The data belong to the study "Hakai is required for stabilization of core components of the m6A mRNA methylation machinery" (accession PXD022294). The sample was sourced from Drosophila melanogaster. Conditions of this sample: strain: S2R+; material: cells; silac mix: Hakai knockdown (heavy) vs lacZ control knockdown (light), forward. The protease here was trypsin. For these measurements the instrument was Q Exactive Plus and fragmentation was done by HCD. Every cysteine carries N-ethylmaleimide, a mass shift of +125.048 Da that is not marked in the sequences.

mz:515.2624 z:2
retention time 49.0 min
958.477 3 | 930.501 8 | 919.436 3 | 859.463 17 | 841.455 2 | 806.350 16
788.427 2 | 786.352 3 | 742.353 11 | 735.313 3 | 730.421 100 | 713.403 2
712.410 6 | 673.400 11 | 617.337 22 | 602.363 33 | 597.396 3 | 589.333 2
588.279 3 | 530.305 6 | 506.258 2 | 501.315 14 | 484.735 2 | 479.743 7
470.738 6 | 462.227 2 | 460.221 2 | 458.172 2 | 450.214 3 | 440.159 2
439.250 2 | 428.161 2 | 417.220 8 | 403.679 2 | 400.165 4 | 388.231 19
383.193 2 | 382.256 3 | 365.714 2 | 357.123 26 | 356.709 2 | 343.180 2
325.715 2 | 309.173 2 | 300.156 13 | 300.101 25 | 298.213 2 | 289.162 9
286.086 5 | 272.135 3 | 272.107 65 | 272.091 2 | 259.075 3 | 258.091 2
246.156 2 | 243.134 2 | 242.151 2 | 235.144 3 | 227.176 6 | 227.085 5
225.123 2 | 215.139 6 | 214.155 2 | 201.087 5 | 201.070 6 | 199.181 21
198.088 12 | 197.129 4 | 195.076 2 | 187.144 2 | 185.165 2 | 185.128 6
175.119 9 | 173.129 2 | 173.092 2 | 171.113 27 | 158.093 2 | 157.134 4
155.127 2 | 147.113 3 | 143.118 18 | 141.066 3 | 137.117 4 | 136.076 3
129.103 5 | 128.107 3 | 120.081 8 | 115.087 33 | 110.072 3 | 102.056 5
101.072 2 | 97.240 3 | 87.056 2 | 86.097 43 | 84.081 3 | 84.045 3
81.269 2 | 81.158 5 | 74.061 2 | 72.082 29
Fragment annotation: 730.421: y7; 272.107: a2; 86.097: Imm-L/I; 602.363: y5; 72.082: Imm-V; 357.123: b3; 300.101: b2; 388.231: y3; 501.315: y4; 673.400: y6; 289.162: y2; 175.119: y1; 479.743: y8++; 712.410: y7-H2O; 470.738: y8-H2O++; 215.139: internal TI; 286.086: internal CG; 197.129: internal TI-H2O; 400.165: a4; 272.135: y2-NH3; 958.477: y8; 428.161: b4; 458.172: internal CGAT; 87.056: Imm-N; 187.144: internal TI-CO; 173.092: internal AT; 506.258: precursor-H2O++; 356.709: y7-H2O++; 365.714: y7++; 258.091: internal CG-CO; 74.061: Imm-T; 158.093: y1-NH3
Best match: ACGATIVNR, confident
PTMs: only the fixed ones
Mass error: +2.8 ppm
Matched intensity: 55%
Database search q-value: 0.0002
Organism: Drosophila melanogaster
Order not fixed by the main ion series: none
Likely co-fragmented peptide: VAELSLQNR, 2+, precursor 515.29. Ions: 171.113: b2; 300.156: b3; 417.220: y3; 530.305: y4; 617.337: y5; 859.463: y7; 930.501: y8